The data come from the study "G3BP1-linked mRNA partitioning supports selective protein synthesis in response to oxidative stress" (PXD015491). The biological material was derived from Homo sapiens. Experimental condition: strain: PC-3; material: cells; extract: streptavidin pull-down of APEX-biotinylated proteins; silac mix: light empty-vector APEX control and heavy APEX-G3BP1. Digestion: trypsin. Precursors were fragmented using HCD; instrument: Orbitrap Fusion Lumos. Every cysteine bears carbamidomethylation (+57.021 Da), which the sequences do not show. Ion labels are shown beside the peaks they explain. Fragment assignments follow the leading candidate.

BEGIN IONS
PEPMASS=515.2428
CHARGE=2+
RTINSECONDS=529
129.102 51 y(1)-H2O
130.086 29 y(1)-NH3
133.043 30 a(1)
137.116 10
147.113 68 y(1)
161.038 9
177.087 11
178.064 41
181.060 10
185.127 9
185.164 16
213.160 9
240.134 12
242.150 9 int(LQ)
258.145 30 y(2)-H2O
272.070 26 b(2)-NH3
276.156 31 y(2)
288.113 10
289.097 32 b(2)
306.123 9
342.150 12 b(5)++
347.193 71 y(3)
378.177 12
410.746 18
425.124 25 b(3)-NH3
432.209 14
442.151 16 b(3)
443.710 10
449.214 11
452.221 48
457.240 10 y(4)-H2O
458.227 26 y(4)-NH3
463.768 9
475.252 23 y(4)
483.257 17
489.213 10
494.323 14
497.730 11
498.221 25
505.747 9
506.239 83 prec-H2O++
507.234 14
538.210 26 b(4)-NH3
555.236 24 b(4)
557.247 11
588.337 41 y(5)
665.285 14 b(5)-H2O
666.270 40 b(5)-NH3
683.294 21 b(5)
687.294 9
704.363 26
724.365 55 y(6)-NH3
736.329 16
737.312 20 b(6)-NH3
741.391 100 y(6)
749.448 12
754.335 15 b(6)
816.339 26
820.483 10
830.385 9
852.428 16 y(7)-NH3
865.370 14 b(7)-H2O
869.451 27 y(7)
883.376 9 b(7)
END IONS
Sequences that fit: {"CQH(+15.99)LQAEK": "highly likely, 90%"}
Modifications: oxidation on H3; Monoisotopic mass: 1028.4709 Da; Intensity explained: 67%; Observed mass: 1028.471 Da; Residues the ladder does not order: none